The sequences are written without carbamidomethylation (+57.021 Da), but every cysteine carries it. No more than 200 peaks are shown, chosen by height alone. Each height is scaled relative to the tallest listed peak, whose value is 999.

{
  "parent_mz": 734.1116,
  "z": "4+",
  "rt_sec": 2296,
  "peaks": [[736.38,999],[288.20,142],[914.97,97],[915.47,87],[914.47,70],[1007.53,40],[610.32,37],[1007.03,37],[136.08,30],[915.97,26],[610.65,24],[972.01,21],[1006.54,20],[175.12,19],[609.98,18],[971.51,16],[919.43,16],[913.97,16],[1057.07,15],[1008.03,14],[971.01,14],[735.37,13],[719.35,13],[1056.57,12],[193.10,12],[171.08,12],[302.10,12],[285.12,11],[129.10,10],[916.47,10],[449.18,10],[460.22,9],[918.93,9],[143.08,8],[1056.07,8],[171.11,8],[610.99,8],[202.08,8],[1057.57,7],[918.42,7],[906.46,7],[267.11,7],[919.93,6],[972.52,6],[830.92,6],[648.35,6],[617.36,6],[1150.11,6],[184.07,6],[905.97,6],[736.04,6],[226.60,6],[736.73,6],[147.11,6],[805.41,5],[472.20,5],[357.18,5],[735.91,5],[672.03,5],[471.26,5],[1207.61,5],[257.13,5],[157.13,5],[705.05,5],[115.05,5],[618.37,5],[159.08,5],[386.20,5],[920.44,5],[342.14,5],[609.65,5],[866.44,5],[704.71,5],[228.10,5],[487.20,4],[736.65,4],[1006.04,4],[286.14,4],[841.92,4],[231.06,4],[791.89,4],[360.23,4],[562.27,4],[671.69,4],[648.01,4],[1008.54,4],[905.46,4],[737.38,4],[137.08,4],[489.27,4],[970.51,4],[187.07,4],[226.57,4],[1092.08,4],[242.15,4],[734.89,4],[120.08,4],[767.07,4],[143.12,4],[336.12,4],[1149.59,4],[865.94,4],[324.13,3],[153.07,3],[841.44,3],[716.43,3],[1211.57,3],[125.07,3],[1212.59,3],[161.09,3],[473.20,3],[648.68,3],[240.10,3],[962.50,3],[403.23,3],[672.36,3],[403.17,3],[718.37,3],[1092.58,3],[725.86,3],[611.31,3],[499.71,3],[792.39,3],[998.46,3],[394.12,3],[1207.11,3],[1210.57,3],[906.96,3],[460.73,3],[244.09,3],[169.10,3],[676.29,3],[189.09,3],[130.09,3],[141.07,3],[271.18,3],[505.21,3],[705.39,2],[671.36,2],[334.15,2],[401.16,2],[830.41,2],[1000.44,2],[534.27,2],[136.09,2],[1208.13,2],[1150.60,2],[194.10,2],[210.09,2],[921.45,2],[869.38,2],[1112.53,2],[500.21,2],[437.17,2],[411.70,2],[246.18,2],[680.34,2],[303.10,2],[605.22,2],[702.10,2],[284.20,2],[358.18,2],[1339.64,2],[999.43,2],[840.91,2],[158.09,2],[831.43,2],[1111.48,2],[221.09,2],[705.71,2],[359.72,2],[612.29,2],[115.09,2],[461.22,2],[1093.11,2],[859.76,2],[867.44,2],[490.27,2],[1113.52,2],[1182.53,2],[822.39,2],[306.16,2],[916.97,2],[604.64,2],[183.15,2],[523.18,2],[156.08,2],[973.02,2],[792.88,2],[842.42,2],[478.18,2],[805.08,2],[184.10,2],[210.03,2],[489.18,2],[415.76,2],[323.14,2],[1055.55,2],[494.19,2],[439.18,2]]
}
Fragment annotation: 147.11: y1 +K | 246.18: y2 +V | 830.41: y15++ | 865.94: y16++ +A | 914.47: y17++ +P | 609.98: y17+++ | 971.01: y18++ +L | 1006.54: y19++ +A | 671.36: y19+++ | 1056.07: y20++ +V | 115.05: b2 +GG | 202.08: b3 +S | 129.10: y1-H2O | 130.09: y1-NH3 | 471.26: y8-H2O++ | 905.46: y17-H2O++ | 962.50: y18-NH3++ | 184.07: b3-H2O | 285.12: b4-H2O | 342.14: b5-H2O | 505.21: b6-H2O | 792.88: b18-NH3++ | 136.08: Imm-Y | 137.08: Imm-Y isotope | 610.32: y17+++ isotope | 610.65: y17+++ 2nd isotope | 610.99: y17+++ 3rd isotope | 671.69: y19+++ isotope | 672.03: y19+++ 2nd isotope | 672.36: y19+++ 3rd isotope | 866.44: y16++ isotope | 905.97: y17-H2O++ isotope | 914.97: y17++ isotope | 915.47: y17++ 2nd isotope | 915.97: y17++ 3rd isotope | 971.51: y18++ isotope | 972.01: y18++ 2nd isotope | 972.52: y18++ 3rd isotope | 1007.03: y19++ isotope | 1007.53: y19++ 2nd isotope | 1008.03: y19++ 3rd isotope | 1056.57: y20++ isotope
Possible identities:
  GGSTGYDNAVALPAGGRGDEEELVKEN(+0.98)VK: 0.25
  GGSTGYDN(+0.98)AVALPAGGRGDEEELVKENVK: 0.10

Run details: The sample comes from Arabidopsis thaliana. Sample details: strain: Col-0; genotype: wild type; treatment: 15N metabolic labelling. Protein digestion was performed with trypsin. Run on Orbitrap Exploris 240, fragmented with HCD.